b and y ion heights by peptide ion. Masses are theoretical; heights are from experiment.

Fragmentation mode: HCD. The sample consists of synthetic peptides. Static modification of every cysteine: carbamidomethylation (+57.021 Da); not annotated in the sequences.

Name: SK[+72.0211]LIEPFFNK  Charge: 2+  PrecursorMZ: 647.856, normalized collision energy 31
m/z 147.1128, Int. 11.7 y1
m/z 261.1557, Int. 19.6 y2
m/z 288.1554, Int. 100.0 b2
m/z 326.6763, Int. 0.4 y5++
m/z 391.1976, Int. 4.5 y6++
m/z 401.2395, Int. 53.5 b3
m/z 408.2242, Int. 13.2 y3
m/z 514.3235, Int. 3.7 b4
m/z 555.2925, Int. 6.7 y4
m/z 574.8030, Int. 0.3 b9++
m/z 604.3397, Int. 3.5 y9++
m/z 643.3661, Int. 1.5 b5
m/z 652.3453, Int. 66.6 y5
m/z 781.3879, Int. 17.2 y6
m/z 887.4873, Int. 0.7 b7
m/z 894.4720, Int. 26.1 y7
m/z 1007.5560, Int. 41.6 y8
m/z 1034.5557, Int. 0.3 b8
m/z 1207.6721, Int. 0.1 y9

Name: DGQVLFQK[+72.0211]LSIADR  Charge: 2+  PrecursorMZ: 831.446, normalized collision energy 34
m/z 173.0557, Int. 7.0 b2
m/z 175.1190, Int. 100.0 y1
m/z 301.1143, Int. 34.3 b3
m/z 400.1827, Int. 9.4 b4
m/z 561.2991, Int. 14.0 y5
m/z 674.3832, Int. 6.8 y6
m/z 874.4993, Int. 9.5 y7
m/z 1002.5579, Int. 14.7 y8
m/z 1149.6262, Int. 19.3 y9
m/z 1262.7103, Int. 14.6 y10

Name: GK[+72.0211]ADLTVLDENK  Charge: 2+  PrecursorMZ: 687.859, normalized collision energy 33
m/z 147.1128, Int. 16.8 y1
m/z 258.1448, Int. 90.6 b2
m/z 261.1557, Int. 23.8 y2
m/z 329.1819, Int. 35.6 b3
m/z 390.1983, Int. 17.2 y3
m/z 444.2089, Int. 11.6 b4
m/z 505.2253, Int. 35.0 y4
m/z 557.2930, Int. 4.2 b5
m/z 618.3093, Int. 46.1 y5
m/z 658.3406, Int. 3.1 b6
m/z 659.3484, Int. 2.0 y11++
m/z 717.3777, Int. 27.4 y6
m/z 818.4254, Int. 41.8 y7
m/z 931.5095, Int. 29.2 y8
m/z 1046.5364, Int. 47.5 y9
m/z 1117.5735, Int. 100.0 y10

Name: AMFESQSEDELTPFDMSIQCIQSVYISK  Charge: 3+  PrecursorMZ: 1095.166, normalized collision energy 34
m/z 147.1128, Int. 19.3 y1
m/z 203.0849, Int. 17.5 b2
m/z 234.1448, Int. 100.0 y2
m/z 347.2289, Int. 32.5 y3
m/z 350.1533, Int. 10.1 b3
m/z 479.1959, Int. 13.3 b4
m/z 510.2922, Int. 75.6 y4
m/z 609.3607, Int. 19.8 y5
m/z 694.2865, Int. 13.9 b6
m/z 696.3926, Int. 34.8 y6
m/z 781.3185, Int. 9.0 b7
m/z 824.4512, Int. 22.6 y7
m/z 937.5353, Int. 27.9 y8
m/z 1097.5659, Int. 30.5 y9
m/z 1154.4307, Int. 15.7 b10
m/z 1225.6245, Int. 32.3 y10
m/z 1338.7086, Int. 10.8 y11
m/z 1368.5624, Int. 15.5 b12
m/z 1425.7406, Int. 21.1 y12

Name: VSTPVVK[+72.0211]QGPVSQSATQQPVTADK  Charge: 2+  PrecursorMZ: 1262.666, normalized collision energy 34
m/z 147.1128, Int. 6.9 y1
m/z 262.1397, Int. 12.9 y2
m/z 333.1768, Int. 13.6 y3
m/z 434.2245, Int. 35.9 y4
m/z 484.2766, Int. 10.2 b5
m/z 630.3457, Int. 100.0 y6
m/z 758.4043, Int. 10.0 y7
m/z 886.4629, Int. 10.7 y8
m/z 987.5106, Int. 25.5 y9
m/z 1058.5476, Int. 13.1 y10
m/z 1145.5797, Int. 19.5 y11
m/z 1360.6703, Int. 18.5 y13
m/z 1556.7915, Int. 15.4 y15
m/z 1613.8130, Int. 35.2 y16

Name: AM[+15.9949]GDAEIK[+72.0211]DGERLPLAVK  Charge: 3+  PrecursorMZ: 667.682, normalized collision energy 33
m/z 147.1128, Int. 42.1 y1
m/z 219.0798, Int. 23.6 b2
m/z 246.1812, Int. 22.2 y2
m/z 276.1013, Int. 4.1 b3
m/z 317.2183, Int. 13.7 y3
m/z 391.1282, Int. 7.7 b4
m/z 491.8058, Int. 15.2 y9++
m/z 527.3552, Int. 14.1 y5
m/z 549.3193, Int. 6.1 y10++
m/z 640.4392, Int. 3.2 y6
m/z 649.3774, Int. 17.2 y11++
m/z 681.3037, Int. 2.1 b12++
m/z 704.2920, Int. 2.1 b7
m/z 705.9194, Int. 29.2 y12++
m/z 737.8458, Int. 1.8 b13++
m/z 770.4407, Int. 23.4 y13++
m/z 796.5403, Int. 3.5 y7
m/z 805.9592, Int. 40.5 y14++
m/z 863.4727, Int. 14.0 y15++
m/z 891.9835, Int. 100.0 y16++
m/z 965.5012, Int. 2.9 y17++
m/z 982.6044, Int. 17.5 y9
m/z 1097.6313, Int. 13.1 y10
m/z 1297.7474, Int. 19.1 y11
m/z 1410.8315, Int. 6.4 y12

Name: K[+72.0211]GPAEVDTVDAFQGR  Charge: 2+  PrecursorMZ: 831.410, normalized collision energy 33
m/z 175.1190, Int. 73.8 y1
m/z 258.1448, Int. 37.0 b2
m/z 355.1976, Int. 24.4 b3
m/z 507.2674, Int. 26.0 y4
m/z 578.3045, Int. 49.3 y5
m/z 693.3315, Int. 43.0 y6
m/z 702.8413, Int. 26.1 y13++
m/z 893.4476, Int. 56.1 y8
m/z 1008.4745, Int. 100.0 y9
m/z 1107.5430, Int. 76.5 y10
m/z 1236.5854, Int. 68.2 y11
m/z 1307.6227, Int. 18.4 y12
m/z 1404.6754, Int. 34.3 y13

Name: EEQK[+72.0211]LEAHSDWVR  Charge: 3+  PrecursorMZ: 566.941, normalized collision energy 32
m/z 175.1190, Int. 68.6 y1
m/z 259.0925, Int. 26.9 b2
m/z 274.1874, Int. 7.3 y2
m/z 387.1510, Int. 9.2 b3
m/z 400.1959, Int. 100.0 y6++
m/z 435.7145, Int. 73.9 y7++
m/z 460.2667, Int. 42.3 y3
m/z 500.2358, Int. 58.1 y8++
m/z 519.2485, Int. 1.9 b8++
m/z 556.7778, Int. 96.2 y9++
m/z 575.2936, Int. 16.7 y4
m/z 587.2672, Int. 2.8 b4
m/z 656.8359, Int. 82.8 y10++
m/z 662.3256, Int. 84.5 y5
m/z 720.8651, Int. 21.3 y11++
m/z 799.3846, Int. 36.8 y6
m/z 829.3938, Int. 2.8 b6
m/z 870.4217, Int. 57.3 y7
m/z 999.4643, Int. 19.1 y8
m/z 1112.5483, Int. 9.4 y9
m/z 1124.5219, Int. 2.8 b9

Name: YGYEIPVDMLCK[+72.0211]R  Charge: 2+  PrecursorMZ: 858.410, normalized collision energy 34
m/z 175.1190, Int. 21.4 y1
m/z 221.0921, Int. 65.6 b2
m/z 375.2350, Int. 7.8 y2
m/z 384.1554, Int. 78.7 b3
m/z 513.1980, Int. 100.0 b4
m/z 626.2820, Int. 6.0 b5

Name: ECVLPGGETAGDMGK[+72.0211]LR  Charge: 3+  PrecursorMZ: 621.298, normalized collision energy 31
m/z 175.1190, Int. 68.8 y1
m/z 288.2030, Int. 13.6 y2
m/z 338.6942, Int. 13.7 y5++
m/z 488.3191, Int. 2.3 y3
m/z 545.3406, Int. 44.9 y4
m/z 676.3810, Int. 46.0 y5
m/z 713.3287, Int. 5.7 b7
m/z 787.8449, Int. 6.5 b15++
m/z 791.4080, Int. 25.7 y6
m/z 848.4294, Int. 100.0 y7
m/z 866.9214, Int. 1.6 y16++
m/z 919.4666, Int. 27.0 y8
m/z 1020.5143, Int. 1.7 y9
m/z 1186.5045, Int. 2.3 b12
m/z 1206.5784, Int. 1.6 y11
m/z 1360.6526, Int. 0.8 y13

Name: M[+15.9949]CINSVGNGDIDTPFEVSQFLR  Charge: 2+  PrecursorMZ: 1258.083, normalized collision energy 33
m/z 175.1190, Int. 24.8 y1
m/z 288.2030, Int. 11.7 y2
m/z 435.2714, Int. 12.2 y3
m/z 563.3300, Int. 11.7 y4
m/z 650.3621, Int. 47.6 y5
m/z 749.4304, Int. 29.0 y6
m/z 878.4730, Int. 15.2 y7
m/z 949.3866, Int. 4.4 b9
m/z 1025.5415, Int. 5.6 y8
m/z 1122.5942, Int. 100.0 y9
m/z 1223.6418, Int. 66.0 y10
m/z 1338.6688, Int. 34.7 y11
m/z 1451.7529, Int. 25.7 y12
m/z 1566.7799, Int. 8.3 y13
m/z 1623.8013, Int. 25.5 y14
m/z 1737.8442, Int. 11.1 y15
m/z 1794.8657, Int. 52.4 y16
m/z 1893.9341, Int. 9.0 y17
m/z 1980.9662, Int. 7.4 y18